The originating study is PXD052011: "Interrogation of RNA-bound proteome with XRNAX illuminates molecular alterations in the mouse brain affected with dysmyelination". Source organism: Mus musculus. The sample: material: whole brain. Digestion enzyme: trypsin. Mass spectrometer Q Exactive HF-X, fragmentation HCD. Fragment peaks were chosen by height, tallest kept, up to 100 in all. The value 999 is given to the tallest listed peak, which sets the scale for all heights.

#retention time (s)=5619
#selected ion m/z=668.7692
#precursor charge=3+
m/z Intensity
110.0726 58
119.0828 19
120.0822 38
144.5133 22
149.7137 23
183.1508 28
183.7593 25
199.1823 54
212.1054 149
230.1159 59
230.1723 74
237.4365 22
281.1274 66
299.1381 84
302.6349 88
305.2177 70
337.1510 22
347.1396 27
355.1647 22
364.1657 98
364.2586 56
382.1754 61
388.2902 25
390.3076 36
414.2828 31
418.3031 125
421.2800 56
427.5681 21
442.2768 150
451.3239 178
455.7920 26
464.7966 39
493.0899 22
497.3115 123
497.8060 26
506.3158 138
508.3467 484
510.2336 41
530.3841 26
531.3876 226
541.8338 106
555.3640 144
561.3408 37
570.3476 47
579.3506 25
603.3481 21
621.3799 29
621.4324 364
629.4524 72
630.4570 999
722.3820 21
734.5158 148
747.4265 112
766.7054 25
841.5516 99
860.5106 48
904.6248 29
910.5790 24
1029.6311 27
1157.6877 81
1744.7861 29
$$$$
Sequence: (+304.21)-LIVPNSTAGLIIGK(+304.21) (prob. 0.50); (+304.21)-IIVPNSTAGLIIGK(+304.21) (prob. 0.50)
I/L variants: identical fragment masses.
Precursor neutral mass: 2003.286 Da
Peak labels for the leading candidate: 212.1054: internal PN, 230.1159: internal TAG, 281.1274: internal PNS-H2O, 299.1381: internal PNS, 305.2177: tag ion, 390.3076: a1, 418.3031: b1, 451.3239: y1, 508.3467: y2, 531.3876: b2, 621.4324: y3, 630.4570: b3, 734.5158: y4, 841.5516: b5, 904.6248: y6, 910.5790: b6-H2O, 1029.6311: b7, 1157.6877: b9